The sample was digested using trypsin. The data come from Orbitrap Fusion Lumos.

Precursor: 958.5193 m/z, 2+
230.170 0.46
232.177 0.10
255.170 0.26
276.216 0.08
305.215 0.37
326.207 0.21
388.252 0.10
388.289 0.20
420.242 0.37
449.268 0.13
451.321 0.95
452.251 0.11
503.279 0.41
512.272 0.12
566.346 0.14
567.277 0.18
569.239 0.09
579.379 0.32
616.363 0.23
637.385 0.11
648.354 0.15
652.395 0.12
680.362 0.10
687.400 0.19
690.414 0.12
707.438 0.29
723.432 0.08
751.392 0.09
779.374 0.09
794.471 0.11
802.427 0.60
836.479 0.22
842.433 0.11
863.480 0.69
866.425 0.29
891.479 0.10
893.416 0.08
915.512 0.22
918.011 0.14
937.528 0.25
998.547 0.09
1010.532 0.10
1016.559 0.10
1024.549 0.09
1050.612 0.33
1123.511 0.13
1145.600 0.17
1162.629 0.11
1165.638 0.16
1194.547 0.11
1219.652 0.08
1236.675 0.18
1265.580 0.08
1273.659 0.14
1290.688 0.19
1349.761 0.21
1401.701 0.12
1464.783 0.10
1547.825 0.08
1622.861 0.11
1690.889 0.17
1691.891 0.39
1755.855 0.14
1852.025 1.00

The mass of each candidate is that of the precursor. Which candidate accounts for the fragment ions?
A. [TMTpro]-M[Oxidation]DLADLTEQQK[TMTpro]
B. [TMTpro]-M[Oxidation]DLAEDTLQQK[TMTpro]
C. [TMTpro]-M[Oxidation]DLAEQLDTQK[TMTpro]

Answer: A

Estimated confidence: confident
Peak annotations:
305.215	whole tag
451.321	y1
452.251	b1
503.279	b2-CH4SO
567.277	b2
579.379	y2
616.363	b3-CH4SO
680.362	b3
687.400	b4-CH4SO
690.414	y3-NH3
707.438	y3
751.392	b4
802.427	b5-CH4SO
836.479	y4
866.425	b5
915.512	b6-CH4SO
937.528	y5
1016.559	b7-CH4SO
1050.612	y6
1145.600	b8-CH4SO
1165.638	y7
1219.652	y8-NH3
1236.675	y8
1273.659	b9-CH4SO
1349.761	y9
1464.783	y10